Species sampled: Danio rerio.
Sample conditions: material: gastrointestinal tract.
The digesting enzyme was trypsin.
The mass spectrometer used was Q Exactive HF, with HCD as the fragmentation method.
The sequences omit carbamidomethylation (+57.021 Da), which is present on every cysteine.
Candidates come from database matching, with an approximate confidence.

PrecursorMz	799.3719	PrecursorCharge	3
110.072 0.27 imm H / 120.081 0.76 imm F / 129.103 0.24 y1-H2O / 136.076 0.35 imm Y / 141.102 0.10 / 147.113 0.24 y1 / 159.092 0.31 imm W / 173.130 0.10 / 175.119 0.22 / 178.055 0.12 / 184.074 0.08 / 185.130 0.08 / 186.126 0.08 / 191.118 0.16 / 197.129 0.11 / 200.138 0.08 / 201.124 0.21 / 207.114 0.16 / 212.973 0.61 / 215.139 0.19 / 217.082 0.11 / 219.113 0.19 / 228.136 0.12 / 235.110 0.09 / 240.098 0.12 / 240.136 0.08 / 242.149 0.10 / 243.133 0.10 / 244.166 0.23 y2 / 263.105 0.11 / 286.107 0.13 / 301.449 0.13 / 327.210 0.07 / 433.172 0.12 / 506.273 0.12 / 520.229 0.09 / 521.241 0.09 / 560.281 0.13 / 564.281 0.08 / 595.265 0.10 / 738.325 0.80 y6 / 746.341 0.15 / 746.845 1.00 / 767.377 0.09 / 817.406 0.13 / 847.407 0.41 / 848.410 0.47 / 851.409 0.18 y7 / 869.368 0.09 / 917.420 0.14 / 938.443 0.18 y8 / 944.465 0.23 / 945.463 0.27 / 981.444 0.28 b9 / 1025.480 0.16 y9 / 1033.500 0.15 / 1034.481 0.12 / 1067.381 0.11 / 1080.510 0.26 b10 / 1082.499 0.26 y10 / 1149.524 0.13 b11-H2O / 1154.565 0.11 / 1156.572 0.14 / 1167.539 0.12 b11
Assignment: DGTWDVHGIVSFGSSLGCNYPK
Estimated probability: 90%
Not ruled out: none close
Modifications: only the fixed ones | Theoretical neutral mass: 2395.0903 Da | Precursor error: +1.5 ppm | Bond coverage: 10 of 21 | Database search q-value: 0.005 | Protein's organism: Danio rerio | Observed mass: 2395.094 Da | Order not fixed by the main ion series: D1-I9, G17-Y20